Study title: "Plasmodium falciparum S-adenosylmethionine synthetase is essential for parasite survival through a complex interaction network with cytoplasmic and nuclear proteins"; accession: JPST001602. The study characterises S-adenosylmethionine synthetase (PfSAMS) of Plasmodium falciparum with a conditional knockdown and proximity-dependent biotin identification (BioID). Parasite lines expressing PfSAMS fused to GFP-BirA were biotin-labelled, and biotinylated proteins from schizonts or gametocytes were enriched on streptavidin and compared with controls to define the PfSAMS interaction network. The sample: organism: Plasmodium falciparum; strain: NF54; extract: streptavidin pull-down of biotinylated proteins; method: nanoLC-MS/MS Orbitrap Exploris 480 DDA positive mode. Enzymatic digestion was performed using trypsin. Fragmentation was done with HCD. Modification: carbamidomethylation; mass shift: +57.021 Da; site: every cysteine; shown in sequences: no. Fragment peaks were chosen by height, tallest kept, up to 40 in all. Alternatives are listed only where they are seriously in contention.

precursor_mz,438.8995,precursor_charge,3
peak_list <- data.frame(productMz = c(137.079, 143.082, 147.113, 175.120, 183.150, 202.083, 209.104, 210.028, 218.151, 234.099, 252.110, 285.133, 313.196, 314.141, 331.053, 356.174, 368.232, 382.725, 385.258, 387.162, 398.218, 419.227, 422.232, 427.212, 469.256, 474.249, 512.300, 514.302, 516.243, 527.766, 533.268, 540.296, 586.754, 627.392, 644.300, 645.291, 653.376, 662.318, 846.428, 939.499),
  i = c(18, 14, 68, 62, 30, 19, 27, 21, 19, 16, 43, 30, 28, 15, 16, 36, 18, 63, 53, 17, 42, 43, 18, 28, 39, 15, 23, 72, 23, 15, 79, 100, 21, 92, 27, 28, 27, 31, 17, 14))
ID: IFHAALENSNAK
Reliability: 0.99
Modifications: none; Formula: C58H91N17O18; Calculated mass: 1313.6728 Da; Mass error: +2.9 ppm; Explained intensity: 55%; Backbone bonds with an ion: 9 of 11; Measured neutral mass: 1313.677 Da; Residues the ladder does not order: I1-F2, S9-N10
Peaks accounted for: 540.30 b5, 533.27 y5, 147.11 y1, 419.23 y4, 398.22 b3, 469.26 b4, 356.17 int. FHA, 662.32 y6, 285.13 int. FH, 645.29 y6-NH3, 427.21 int. FHAA, 644.30 y6-H2O, 209.10 int. HA, 653.38 b6, 512.30 a5, 516.24 y5-NH3, 202.08 int. NS, 218.15 y2, 387.16 int. NSNA, 846.43 y8, 527.77 y10++, 143.08 int. AA